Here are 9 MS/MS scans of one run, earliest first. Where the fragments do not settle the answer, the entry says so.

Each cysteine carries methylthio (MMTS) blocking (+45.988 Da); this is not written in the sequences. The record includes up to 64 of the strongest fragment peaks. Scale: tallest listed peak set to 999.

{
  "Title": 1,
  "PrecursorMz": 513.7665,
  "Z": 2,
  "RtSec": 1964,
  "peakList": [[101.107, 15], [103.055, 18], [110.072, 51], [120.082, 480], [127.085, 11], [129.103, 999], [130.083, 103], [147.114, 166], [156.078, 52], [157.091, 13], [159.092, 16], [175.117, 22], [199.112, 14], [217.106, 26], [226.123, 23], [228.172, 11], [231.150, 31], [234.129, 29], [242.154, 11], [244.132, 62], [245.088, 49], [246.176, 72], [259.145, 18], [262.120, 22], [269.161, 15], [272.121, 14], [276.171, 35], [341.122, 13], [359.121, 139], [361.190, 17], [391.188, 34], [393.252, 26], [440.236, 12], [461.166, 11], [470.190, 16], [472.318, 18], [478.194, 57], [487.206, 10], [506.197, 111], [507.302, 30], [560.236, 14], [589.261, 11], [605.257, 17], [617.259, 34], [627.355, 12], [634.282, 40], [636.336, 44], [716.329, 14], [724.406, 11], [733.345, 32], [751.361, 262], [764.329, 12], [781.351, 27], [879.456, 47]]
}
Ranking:
* FKDENFVK (almost certain)
Calculated monoisotopic mass: 1025.5182 Da
Precursor mass error: +0.2 ppm
Peak identities: imm(K) = 101.107, imm(F) = 120.082, y1-H2O = 129.103, y1 = 147.114, y2-H2O = 228.172, y2 = 246.176, b2-NH3 = 259.145, b2 = 276.171, int. DEN = 359.121, int. NFV = 361.190, y3 = 393.252, y7++ = 440.236, y4 = 507.302, b5-NH3 = 617.259, b5 = 634.282, y5 = 636.336, y6-H2O = 733.345, y6 = 751.361, b6-NH3 = 764.329, b6 = 781.351, y7 = 879.456

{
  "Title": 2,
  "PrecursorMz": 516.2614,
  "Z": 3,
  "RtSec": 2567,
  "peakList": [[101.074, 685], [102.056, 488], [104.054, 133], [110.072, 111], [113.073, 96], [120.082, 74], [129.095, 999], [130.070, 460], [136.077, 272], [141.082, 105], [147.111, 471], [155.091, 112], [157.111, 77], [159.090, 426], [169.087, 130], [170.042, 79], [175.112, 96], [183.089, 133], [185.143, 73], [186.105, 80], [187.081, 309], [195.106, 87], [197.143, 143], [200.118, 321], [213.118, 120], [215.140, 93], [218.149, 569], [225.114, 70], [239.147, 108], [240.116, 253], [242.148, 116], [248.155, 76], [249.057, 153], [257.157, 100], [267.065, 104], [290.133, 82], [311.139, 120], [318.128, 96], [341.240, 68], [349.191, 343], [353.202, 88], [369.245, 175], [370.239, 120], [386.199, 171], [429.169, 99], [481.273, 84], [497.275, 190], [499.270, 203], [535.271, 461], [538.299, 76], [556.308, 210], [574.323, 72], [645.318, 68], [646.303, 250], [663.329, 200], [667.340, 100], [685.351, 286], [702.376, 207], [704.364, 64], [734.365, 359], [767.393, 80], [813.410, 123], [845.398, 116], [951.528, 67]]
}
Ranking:
* KQLEGEQAQWMAK (almost certain)
Calculated monoisotopic mass: 1545.7610 Da
Precursor mass error: +0.9 ppm
Peak identities: imm(E) = 102.056, imm(M) = 104.054, y1 = 147.111, imm(W) = 159.090, y2 = 218.149, b2-H2O = 239.147, b2 = 257.157, y3 = 349.191, b3 = 370.239, b4-H2O = 481.273, y4 = 535.271, b5-H2O = 538.299, b5 = 556.308, y5-NH3 = 646.303, y5 = 663.329, b6-H2O = 667.340, b6 = 685.351, y6 = 734.365, b7 = 813.410, y7-NH3 = 845.398

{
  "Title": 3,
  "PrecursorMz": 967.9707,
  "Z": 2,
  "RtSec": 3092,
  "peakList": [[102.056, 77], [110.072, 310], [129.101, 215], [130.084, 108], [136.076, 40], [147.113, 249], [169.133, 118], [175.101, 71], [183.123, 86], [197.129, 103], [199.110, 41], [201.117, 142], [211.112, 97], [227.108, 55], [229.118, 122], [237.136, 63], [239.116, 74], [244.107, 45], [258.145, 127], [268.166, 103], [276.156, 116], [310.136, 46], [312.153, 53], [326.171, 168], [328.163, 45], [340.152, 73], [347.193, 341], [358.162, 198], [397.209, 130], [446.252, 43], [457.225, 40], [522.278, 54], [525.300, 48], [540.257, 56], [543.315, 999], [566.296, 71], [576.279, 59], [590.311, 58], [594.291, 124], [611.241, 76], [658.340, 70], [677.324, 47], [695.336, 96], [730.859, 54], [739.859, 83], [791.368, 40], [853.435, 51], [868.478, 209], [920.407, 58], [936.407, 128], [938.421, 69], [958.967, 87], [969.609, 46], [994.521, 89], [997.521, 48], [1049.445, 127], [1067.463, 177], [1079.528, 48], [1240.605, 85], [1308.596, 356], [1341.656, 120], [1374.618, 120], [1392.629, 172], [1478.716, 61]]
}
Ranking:
* EVEVHTNEEPLDPVAEK (almost certain)
Calculated monoisotopic mass: 1933.9269 Da
Precursor mass error: -0.0 ppm
Peak identities: a1 = 102.056, imm(H) = 110.072, y1-H2O = 129.101, y1-NH3 = 130.084, y1 = 147.113, int. PV-CO = 169.133, int. PV = 197.129, b2 = 229.118, int. VH = 237.136, int. HT = 239.116, y2-H2O = 258.145, int. PVA = 268.166, y2 = 276.156, int. PLD = 326.171, b3-H2O = 340.152, y3 = 347.193, b3 = 358.162, int. PVAE = 397.209, b4 = 457.225, y5-H2O = 525.300, y5 = 543.315, a5 = 566.296, b5-H2O = 576.279, b5 = 594.291, y6 = 658.340, b6-H2O = 677.324, b6 = 695.336, y13-H2O++ = 730.859, y13++ = 739.859, b7-H2O = 791.368, y8 = 868.478, b8-H2O = 920.407, b8 = 938.421, precursor-H2O++ = 958.967, y9 = 997.521, b9-H2O = 1049.445, b9 = 1067.463, y11 = 1240.605, y12 = 1341.656, b12-H2O = 1374.618, b12 = 1392.629, y13 = 1478.716

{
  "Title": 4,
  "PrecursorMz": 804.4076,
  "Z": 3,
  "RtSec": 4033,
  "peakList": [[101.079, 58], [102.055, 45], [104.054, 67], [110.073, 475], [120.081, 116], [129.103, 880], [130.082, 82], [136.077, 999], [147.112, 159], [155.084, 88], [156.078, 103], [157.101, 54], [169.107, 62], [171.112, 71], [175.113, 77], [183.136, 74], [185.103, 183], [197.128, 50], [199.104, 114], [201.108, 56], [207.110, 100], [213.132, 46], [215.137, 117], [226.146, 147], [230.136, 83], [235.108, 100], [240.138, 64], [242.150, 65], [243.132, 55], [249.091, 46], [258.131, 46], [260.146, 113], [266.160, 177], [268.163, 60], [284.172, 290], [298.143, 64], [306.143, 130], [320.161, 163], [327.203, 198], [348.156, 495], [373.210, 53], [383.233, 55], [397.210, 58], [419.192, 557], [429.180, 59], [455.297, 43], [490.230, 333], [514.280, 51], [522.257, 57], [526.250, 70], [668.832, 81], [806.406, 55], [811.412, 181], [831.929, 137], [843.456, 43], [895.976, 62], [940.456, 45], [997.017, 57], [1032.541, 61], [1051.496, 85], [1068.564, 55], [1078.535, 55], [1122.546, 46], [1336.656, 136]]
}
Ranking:
* [Acetyl]-AAYAAMKPTKPGLEEPAEMVHK (almost certain)
Calculated monoisotopic mass: 2410.2025 Da
Precursor mass error: -0.6 ppm
Peak identities: imm(E) = 102.055, imm(M) = 104.054, imm(H) = 110.073, y1-H2O = 129.103, imm(Y) = 136.077, y1 = 147.112, int. GL = 171.112, int. AY-CO = 207.110, int. LE-CO = 215.137, int. AY = 235.108, int. LE = 243.132, y2-H2O = 266.160, int. PGL = 268.163, y2 = 284.172, int. AYA = 306.143, a3 = 320.161, int. KPT = 327.203, b3 = 348.156, int. PGLE = 397.210, b4 = 419.192, int. PAEM = 429.180, int. KPTK = 455.297, b5 = 490.230, y4 = 514.280, y9-H2O++ = 526.250, y12++ = 668.832, y7 = 811.412, y15++ = 831.929, y16++ = 895.976, y8 = 940.456, y18++ = 997.017, y19++ = 1032.541, y9-H2O = 1051.496, y12 = 1336.656

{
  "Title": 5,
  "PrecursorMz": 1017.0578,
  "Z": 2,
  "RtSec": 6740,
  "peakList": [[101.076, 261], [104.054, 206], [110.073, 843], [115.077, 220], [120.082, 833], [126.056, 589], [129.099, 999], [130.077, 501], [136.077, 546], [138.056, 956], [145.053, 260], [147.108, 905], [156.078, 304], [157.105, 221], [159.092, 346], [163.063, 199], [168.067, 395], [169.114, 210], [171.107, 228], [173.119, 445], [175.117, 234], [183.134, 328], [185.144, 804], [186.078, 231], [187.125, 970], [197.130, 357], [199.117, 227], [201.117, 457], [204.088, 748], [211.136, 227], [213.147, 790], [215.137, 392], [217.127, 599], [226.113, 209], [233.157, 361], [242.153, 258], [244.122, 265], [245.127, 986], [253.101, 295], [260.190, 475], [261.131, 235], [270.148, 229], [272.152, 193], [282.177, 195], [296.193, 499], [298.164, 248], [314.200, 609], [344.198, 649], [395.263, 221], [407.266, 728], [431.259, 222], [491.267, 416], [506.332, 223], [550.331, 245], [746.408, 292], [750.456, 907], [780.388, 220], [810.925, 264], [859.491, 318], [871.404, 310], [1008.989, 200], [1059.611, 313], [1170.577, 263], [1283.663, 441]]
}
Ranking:
* LVTVHDDKDFIPFVFIK (about even)
* LVTVDDHKDFIPFVFIK (about even)
Peak identities for the first candidate: imm(H) = 110.073, imm(F) = 120.082, b3-H2O = 296.193, int. PFV = 344.198, b4-H2O = 395.263, y3 = 407.266, int. PFVF = 491.267, y4 = 506.332, b5 = 550.331, y6 = 750.456, b7 = 780.388, y13++ = 810.925, b10 = 1170.577, b11 = 1283.663

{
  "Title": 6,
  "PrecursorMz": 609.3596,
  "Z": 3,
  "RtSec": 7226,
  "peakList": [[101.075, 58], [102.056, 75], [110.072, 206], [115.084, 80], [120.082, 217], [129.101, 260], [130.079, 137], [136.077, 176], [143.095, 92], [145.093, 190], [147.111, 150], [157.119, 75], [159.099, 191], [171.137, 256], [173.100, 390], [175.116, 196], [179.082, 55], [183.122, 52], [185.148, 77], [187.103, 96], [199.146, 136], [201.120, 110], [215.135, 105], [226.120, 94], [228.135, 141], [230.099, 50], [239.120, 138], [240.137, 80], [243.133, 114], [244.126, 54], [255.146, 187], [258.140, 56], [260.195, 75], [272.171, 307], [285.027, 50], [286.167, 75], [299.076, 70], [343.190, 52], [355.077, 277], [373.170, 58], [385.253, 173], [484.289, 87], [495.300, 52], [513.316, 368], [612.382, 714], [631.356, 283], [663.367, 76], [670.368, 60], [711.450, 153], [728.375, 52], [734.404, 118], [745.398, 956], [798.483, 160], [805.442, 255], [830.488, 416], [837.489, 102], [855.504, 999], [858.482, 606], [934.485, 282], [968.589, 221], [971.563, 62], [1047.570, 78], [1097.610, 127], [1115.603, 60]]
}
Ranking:
* VRLFDNILGSVVQIPR (almost certain)
Calculated monoisotopic mass: 1825.0574 Da
Precursor mass error: -0.2 ppm
Peak identities: imm(F) = 120.082, y1 = 175.116, int. NI = 228.135, y2-NH3 = 255.146, y2 = 272.171, y3 = 385.253, y4-H2O = 495.300, y4 = 513.316, y5 = 612.382, b5 = 631.356, y6 = 711.450, b6-NH3 = 728.375, b6 = 745.398, y7 = 798.483, a7 = 830.488, y8-H2O = 837.489, y8 = 855.504, b7 = 858.482, y9 = 968.589, b8 = 971.563, b10-H2O = 1097.610

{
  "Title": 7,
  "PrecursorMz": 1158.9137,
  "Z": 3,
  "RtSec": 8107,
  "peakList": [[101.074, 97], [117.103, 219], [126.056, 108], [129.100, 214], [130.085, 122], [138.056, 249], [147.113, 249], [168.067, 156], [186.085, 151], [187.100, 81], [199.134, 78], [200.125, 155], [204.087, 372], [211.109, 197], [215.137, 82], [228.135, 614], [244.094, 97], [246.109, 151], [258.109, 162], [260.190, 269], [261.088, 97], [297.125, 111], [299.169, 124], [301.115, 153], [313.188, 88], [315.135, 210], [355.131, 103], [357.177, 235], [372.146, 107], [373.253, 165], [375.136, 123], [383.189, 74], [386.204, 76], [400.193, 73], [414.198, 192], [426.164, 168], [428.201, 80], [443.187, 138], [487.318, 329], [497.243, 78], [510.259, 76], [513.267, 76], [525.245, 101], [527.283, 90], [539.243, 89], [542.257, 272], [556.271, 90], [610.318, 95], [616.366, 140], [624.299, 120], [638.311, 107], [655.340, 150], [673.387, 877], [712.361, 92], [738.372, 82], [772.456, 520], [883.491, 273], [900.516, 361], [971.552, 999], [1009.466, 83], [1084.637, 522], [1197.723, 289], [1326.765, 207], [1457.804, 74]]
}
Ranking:
* VQENALTGTTTKADDASEANMELLAQVGENLLK (highly likely)
Calculated monoisotopic mass: 3473.7196 Da
Precursor mass error: -0.1 ppm
Peak identities: y1-NH3 = 130.085, y1 = 147.113, b2-NH3 = 211.109, int. LT = 215.137, b2 = 228.135, int. EN = 244.094, int. QE = 258.109, int. NAL = 299.169, int. GEN = 301.115, int. LAQ = 313.188, b3 = 357.177, int. NME = 375.136, int. QVGE = 414.198, int. QENA = 443.187, b5 = 542.257, y5 = 616.366, b6-NH3 = 638.311, b6 = 655.340, y6 = 673.387, b7-H2O = 738.372, y7 = 772.456, y8-NH3 = 883.491, y8 = 900.516, y9 = 971.552, b20++ = 1009.466, y10 = 1084.637, y11 = 1197.723, y12 = 1326.765, y13 = 1457.804

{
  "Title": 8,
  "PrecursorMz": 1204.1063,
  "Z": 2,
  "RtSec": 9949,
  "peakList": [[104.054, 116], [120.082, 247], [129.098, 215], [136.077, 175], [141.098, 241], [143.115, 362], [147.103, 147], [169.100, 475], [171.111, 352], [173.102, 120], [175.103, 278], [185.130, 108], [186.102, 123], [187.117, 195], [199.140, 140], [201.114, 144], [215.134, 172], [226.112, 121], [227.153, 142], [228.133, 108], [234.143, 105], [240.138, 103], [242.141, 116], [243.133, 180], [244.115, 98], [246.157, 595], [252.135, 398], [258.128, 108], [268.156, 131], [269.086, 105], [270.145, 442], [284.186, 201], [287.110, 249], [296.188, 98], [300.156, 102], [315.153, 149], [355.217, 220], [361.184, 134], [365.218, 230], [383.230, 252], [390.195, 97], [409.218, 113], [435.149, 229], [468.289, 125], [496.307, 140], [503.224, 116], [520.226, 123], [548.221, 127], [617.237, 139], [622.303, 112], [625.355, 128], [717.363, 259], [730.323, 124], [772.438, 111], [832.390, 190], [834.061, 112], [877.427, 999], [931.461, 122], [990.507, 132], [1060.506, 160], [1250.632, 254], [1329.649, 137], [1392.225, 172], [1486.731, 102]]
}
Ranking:
* ICDGILSLLESNLIPSASTAESK (highly likely)
Calculated monoisotopic mass: 2406.2022 Da
Precursor mass error: -1.7 ppm
Peak identities: y2 = 234.143, a5 = 520.226, b5 = 548.221, y6 = 622.303, y14++ = 717.363, b7-H2O = 730.323, y9 = 877.427, y10 = 990.507

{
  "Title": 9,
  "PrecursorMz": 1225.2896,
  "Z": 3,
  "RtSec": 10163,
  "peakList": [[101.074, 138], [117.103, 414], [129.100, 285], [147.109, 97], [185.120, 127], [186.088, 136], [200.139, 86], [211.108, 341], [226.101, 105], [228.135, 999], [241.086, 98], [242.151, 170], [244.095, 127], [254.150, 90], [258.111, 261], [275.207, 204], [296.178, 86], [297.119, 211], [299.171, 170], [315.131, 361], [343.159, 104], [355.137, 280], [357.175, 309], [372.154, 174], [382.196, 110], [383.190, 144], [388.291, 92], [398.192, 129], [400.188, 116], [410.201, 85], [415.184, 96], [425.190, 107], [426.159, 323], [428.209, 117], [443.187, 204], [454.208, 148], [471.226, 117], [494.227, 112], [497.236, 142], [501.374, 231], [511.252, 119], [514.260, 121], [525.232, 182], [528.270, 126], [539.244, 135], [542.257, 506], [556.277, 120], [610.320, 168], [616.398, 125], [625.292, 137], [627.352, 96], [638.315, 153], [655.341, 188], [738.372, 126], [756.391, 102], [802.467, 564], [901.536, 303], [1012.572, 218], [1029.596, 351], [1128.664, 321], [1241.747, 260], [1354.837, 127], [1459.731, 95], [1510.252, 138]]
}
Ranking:
* VQENALTGTTTELDDASEANMQLLVQVGEDLLKK (highly likely)
Calculated monoisotopic mass: 3672.8404 Da
Precursor mass error: +1.8 ppm
Peak identities: int. NA = 186.088, a2 = 200.139, b2-NH3 = 211.108, b2 = 228.135, int. QL = 242.151, int. EN = 244.095, y2 = 275.207, int. ENA-H2O = 297.119, int. NAL = 299.171, int. ENA = 315.131, b3 = 357.175, int. QEN = 372.154, y3 = 388.291, int. LDDA = 415.184, int. QENA = 443.187, b4 = 471.226, y4 = 501.374, a5 = 514.260, b5-NH3 = 525.232, b5 = 542.257, y5 = 616.398, b6-NH3 = 638.315, b6 = 655.341, b7-H2O = 738.372, b7 = 756.391, y7 = 802.467, y8 = 901.536, y9-NH3 = 1012.572, y9 = 1029.596, y10 = 1128.664, y11 = 1241.747, y12 = 1354.837, y27++ = 1459.731, y28++ = 1510.252

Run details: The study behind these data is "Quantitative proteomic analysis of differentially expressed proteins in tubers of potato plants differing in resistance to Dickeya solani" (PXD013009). Sampled organism(s): Solanum tuberosum. Sample conditions: material: tuber tissue. The proteins had been digested by trypsin. Data acquired on Q Exactive.